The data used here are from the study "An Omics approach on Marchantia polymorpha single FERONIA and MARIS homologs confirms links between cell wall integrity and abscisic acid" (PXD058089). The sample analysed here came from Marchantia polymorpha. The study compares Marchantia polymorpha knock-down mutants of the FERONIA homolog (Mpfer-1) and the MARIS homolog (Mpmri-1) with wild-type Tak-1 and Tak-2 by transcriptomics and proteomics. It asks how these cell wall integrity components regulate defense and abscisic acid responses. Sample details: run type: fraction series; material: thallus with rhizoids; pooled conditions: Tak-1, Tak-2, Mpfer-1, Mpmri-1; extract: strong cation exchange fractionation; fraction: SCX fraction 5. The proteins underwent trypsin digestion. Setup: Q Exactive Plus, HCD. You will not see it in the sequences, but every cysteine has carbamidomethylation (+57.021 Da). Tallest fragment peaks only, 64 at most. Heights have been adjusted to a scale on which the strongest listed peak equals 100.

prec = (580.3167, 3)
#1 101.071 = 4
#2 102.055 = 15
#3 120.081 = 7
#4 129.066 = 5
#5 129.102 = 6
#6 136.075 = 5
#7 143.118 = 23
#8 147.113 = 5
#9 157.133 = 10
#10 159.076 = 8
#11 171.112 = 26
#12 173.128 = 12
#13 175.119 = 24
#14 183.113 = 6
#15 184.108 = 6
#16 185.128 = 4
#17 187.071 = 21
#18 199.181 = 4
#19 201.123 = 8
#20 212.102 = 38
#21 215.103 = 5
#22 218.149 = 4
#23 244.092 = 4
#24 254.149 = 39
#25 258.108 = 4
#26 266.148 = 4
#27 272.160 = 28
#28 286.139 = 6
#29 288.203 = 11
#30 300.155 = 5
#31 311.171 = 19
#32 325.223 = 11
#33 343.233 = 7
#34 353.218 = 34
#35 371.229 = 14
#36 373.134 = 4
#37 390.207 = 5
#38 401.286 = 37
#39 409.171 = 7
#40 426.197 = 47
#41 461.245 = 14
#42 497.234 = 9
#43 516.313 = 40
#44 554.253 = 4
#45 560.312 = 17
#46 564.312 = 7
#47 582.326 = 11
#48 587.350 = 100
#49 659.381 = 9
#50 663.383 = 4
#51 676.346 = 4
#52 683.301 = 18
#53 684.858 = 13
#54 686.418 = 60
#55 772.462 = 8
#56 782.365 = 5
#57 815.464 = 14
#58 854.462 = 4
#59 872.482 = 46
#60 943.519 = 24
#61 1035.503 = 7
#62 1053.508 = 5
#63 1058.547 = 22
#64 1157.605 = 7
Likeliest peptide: VATVPNVDAGEVADLLR
Conf.: 99%
Alternatives: none
PTMs: none
Elemental formula: C75H127N21O26
Calculated mass: 1737.9261 Da
Matched intensity: 85%
Bond coverage: 14 of 16
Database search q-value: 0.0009
Neutral mass: 1737.928 Da
Specificity: one end was not made by the enzyme
Order not shown by the fragments: V1-A2, P5-N6
Labelled peaks:
| m/z | ion |
|---|---|
| 101.07 | internal-AG-CO |
| 102.06 | imm. E |
| 129.07 | internal-AG |
| 143.12 | a2 |
| 159.08 | internal-DA-CO |
| 171.11 | b2 |
| 173.13 | internal-TV-CO |
| 175.12 | y1 |
| 183.11 | internal-TV-H2O |
| 184.11 | internal-PN-CO |
| 187.07 | internal-DA |
| 201.12 | internal-TV |
| 212.10 | internal-PN |
| 215.10 | internal-VD |
| 244.09 | internal-DAG |
| 254.15 | b3-H2O |
| 258.11 | internal-AGE |
| 272.16 | b3 |
| 286.14 | internal-VDA |
| 288.20 | y2 |
| 300.16 | internal-EVA |
| 311.17 | internal-VPN |
| 343.23 | a4 |
| 353.22 | b4-H2O |
| 371.23 | b4 |
| 373.13 | internal-DAGE |
| 401.29 | y3 |
| 426.20 | internal-PNVD |
| 497.23 | internal-PNVDA |
| 516.31 | y4 |
| 554.25 | internal-PNVDAG |
| 564.31 | b6-H2O |
| 582.33 | b6 |
| 587.35 | y5 |
| 663.38 | b7-H2O |
| 676.35 | y13-NH3^2 |
| 684.86 | y13^2 |
| 686.42 | y6 |
| 815.46 | y7 |
| 872.48 | y8 |
| 943.52 | y9 |
| 1035.50 | b11-H2O |
| 1058.55 | y10 |
| 1157.61 | y11 |